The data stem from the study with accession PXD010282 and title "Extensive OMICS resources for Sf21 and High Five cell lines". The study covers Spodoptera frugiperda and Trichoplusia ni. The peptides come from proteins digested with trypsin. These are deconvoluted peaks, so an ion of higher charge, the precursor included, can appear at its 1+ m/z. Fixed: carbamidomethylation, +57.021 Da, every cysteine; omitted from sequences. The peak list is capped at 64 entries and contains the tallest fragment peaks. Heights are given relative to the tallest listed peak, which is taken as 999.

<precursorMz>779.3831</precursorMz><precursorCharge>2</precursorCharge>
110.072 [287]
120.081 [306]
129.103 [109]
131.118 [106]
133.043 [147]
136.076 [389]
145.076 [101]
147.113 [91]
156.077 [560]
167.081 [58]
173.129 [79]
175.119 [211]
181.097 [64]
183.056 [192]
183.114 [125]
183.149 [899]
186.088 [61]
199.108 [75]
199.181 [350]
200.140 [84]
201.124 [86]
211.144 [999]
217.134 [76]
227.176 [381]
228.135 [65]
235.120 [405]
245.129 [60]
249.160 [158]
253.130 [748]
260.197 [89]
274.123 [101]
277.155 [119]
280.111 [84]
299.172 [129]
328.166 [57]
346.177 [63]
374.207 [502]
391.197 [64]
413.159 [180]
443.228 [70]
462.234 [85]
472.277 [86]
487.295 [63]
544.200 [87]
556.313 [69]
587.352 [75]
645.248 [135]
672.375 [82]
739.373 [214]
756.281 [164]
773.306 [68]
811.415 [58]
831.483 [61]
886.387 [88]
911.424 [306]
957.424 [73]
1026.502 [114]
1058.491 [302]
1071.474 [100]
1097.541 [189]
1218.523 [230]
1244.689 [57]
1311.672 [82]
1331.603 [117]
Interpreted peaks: 175.119 = y(1) +R, 739.373 = y(6), 911.424 = y(8) +GD, 1058.491 = y(9) +F, 1218.523 = y(10) +C, 1331.603 = y(11) +L, 227.176 = b(2) +LL, 199.181 = a(2), 391.197 = int QYV, 120.081 = immonium F, 133.043 = immonium C(cam), 136.076 = immonium Y
ID: LLLCFGDSSQYVR
Est. probability: 90%
Modified residues: only the fixed ones
Formula: C69H108N18O21S
Precursor error: -9.0 ppm
Explained intensity: 26%
Bond coverage: 6 of 12
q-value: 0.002
Termini: one end was not made by the enzyme
Residues the ladder does not order: G6-D7, S8-V12